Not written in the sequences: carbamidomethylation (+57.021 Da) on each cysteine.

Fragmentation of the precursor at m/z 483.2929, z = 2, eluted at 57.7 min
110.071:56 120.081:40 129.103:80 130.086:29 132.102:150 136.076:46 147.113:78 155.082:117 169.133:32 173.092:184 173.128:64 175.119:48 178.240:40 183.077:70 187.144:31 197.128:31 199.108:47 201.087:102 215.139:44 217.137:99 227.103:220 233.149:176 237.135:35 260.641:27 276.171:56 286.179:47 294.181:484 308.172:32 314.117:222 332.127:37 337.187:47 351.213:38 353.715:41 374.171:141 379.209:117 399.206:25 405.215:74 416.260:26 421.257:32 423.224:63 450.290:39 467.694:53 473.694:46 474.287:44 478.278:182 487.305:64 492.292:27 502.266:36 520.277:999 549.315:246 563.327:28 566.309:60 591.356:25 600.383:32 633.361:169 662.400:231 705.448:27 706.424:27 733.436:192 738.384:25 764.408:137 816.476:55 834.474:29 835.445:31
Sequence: AAVHVALATL
Probability correct: 99%
Theoretical neutral mass: 964.5706 Da | Matched intensity: 28% | Cleavages seen: 6 of 9 | Observed mass: 964.571 Da
Explained peaks:
- y(1), 132.102
- y(2), 233.149
- b(4), 379.209
- b(5), 478.278
- b(6), 549.315
- b(7), 662.400
- b(8), 733.436
- y(2)-H2O, 215.139
- y(3)-H2O, 286.179
- y(7)-H2O, 706.424
- y(7)-H2O(2+), 353.715
- b(9)-H2O, 816.476
- a(4), 351.213
- p-H2O(2+), 474.287
- int AVH, 308.172
- int HVAL, 421.257
- imm. H, 110.071

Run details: The sample analysed here came from Moorella thermoacetica ATCC 39073. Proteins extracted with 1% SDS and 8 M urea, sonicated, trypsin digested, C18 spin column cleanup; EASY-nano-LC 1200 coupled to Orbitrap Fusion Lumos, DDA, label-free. Recorded for this sample: strain: ATCC 39073. For digestion, trypsin was used. Acquisition: HCD on Orbitrap Fusion Lumos.